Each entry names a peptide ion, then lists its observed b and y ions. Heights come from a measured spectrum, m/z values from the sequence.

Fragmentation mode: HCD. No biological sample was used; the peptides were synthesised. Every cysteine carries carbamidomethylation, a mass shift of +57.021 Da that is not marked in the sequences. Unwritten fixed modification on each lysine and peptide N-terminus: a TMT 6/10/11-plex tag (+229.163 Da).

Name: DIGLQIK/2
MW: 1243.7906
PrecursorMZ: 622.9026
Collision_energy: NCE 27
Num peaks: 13
345.197 100 b1
376.276 88 y1
450.808 1 y6^2+
458.281 37 b2
489.360 38 y2
515.303 22 b3
617.418 18 y3
628.387 19 b4
730.502 5 y4
756.445 17 b5
787.524 29 y5
869.529 16 b6
900.608 17 y6

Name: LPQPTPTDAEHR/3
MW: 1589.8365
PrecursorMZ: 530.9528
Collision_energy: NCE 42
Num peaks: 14
175.119 20 y1
312.178 28 y2
343.254 100 b1
413.196 6 y7^2+
440.307 10 b2
441.220 3 y3
512.258 27 y4
568.366 76 b3
627.284 9 y5
728.332 11 y6
766.466 2 b5
825.385 39 y7
926.433 1 y8
1023.485 2 y9

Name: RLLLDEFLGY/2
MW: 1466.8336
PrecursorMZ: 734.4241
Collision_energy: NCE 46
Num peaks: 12
182.081 45 y1
239.103 18 y2
386.271 24 b1
420.779 100 b5^2+
485.300 18 b6^2+
499.355 8 b2
558.834 7 b7^2+
612.439 10 b3
725.523 11 b4
840.550 77 b5
969.593 16 b6
1116.661 6 b7

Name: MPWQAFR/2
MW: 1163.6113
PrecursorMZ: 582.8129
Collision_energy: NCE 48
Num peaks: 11
175.119 73 y1
322.187 10 y2
361.211 100 b1
393.224 11 y3
458.263 15 b2
521.283 7 y4
644.343 17 b3
707.362 6 y5
772.401 7 b4
804.415 16 y6
843.438 2 b5

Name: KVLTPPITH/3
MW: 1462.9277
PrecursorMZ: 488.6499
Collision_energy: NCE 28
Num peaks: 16
156.077 67 y1
257.124 29 y2
294.218 2 b1^2+
343.752 3 b2^2+
400.294 8 b3^2+
450.818 48 b4^2+
499.344 7 b5^2+
547.871 7 b6^2+
564.314 6 y5
587.428 1 b1
604.413 100 b7^2+
654.936 85 b8^2+
665.362 2 y6
686.497 2 b2
799.581 5 b3
900.628 26 b4

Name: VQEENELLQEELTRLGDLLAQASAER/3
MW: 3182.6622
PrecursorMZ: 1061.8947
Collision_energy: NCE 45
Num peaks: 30
175.119 100 y1
304.162 9 y2
329.239 67 b1
375.199 9 y3
457.297 51 b2
462.231 16 y4
533.268 17 y5
586.340 41 b3
661.326 10 y6
700.386 3 y13^2+
715.382 46 b4
732.363 20 y7
807.452 4 y15^2+
829.425 50 b5
845.448 16 y8
871.973 4 y16^2+
1000.524 3 y18^2+
1027.552 4 b15^2+
1057.066 3 y19^2+
1071.552 47 b7
1073.559 11 y10
1113.576 30 b17^2+
1130.580 26 y11
1170.118 4 b18^2+
1184.636 20 b8
1226.660 6 b19^2+
1243.664 20 y12
1312.695 4 b9
1440.761 4 b24^2+
1441.737 4 b10

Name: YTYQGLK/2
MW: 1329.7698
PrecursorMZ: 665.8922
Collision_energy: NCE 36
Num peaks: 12
376.276 93 y1
393.234 100 b1
489.360 26 y2
494.281 57 b2
546.381 94 y3
657.345 51 b3
674.440 50 y4
785.403 55 b4
837.503 62 y5
842.425 53 b5
938.551 98 y6
955.509 42 b6

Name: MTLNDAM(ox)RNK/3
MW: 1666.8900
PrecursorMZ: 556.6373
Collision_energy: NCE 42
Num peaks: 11
323.714 18 y3^2+
361.211 44 b1
376.276 44 y1
432.750 15 y5^2+
462.258 56 b2
490.319 56 y2
575.342 38 b3
689.385 26 b4
804.412 100 b5
875.449 15 b6
1292.629 9 b9

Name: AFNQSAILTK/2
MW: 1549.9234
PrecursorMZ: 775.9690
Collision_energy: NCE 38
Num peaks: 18
301.207 100 b1
376.276 61 y1
448.276 33 b2
477.323 52 y2
562.319 25 b3
590.407 38 y3
690.377 18 b4
703.492 15 y4
774.529 12 y5
777.409 21 b5
848.446 33 b6
861.561 13 y6
961.530 23 b7
989.619 5 y7
1074.615 12 b8
1103.662 6 y8
1175.662 3 b9
1250.731 4 y9

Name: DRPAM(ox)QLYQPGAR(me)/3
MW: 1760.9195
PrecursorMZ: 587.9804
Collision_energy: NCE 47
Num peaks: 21
189.135 95 y1
207.627 6 y4^2+
251.153 14 b2^2+
260.172 4 y2
299.679 3 b3^2+
317.193 30 y3
335.198 8 b4^2+
345.197 25 b1
353.188 2 y6^2+
408.715 3 b5^2+
414.246 100 y4
472.745 11 b6^2+
501.298 10 b2
529.287 9 b7^2+
542.305 20 y5
598.351 3 b3
610.818 5 b8^2+
705.368 33 y6
818.452 12 y7
944.482 4 b6
946.510 7 y8

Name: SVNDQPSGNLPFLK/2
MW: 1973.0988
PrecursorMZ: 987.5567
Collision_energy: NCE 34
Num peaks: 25
317.202 16 b1
376.276 48 y1
416.271 16 b2
489.360 19 y2
530.314 11 b3
601.361 2 y9^2+
636.428 3 y3
645.341 100 b4
733.481 77 y4
773.399 50 b5
846.565 11 y5
870.452 2 b6
957.484 4 b7
960.608 3 y6
1014.505 3 b8
1017.629 5 y7
1104.661 3 y8
1128.548 14 b9
1201.714 26 y9
1241.632 14 b10
1329.773 8 y10
1444.800 2 y11
1485.754 2 b12
1558.843 2 y12
1598.838 2 b13

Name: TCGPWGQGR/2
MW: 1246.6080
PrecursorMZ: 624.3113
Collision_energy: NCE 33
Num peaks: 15
175.119 100 y1
232.140 23 y2
331.218 78 b1
360.199 10 y3
417.220 30 y4
491.249 47 b2
548.270 100 b3
603.300 68 y5
700.353 27 y6
757.374 51 y7
831.402 76 b5
888.424 44 b6
917.405 63 y8
1016.482 36 b7
1073.504 30 b8

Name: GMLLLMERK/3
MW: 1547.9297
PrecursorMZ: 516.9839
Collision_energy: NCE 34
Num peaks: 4
266.692 100 y2^2+
376.276 50 y1
531.316 50 b3
644.400 100 b4

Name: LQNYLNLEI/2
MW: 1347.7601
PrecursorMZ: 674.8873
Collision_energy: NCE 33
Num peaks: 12
132.102 5 y1
261.145 5 y2
343.254 8 b1
374.229 3 y3
471.313 12 b2
488.271 5 y4
585.356 61 b3
748.419 89 b4
861.503 56 b5
975.546 100 b6
1088.630 18 b7
1217.673 5 b8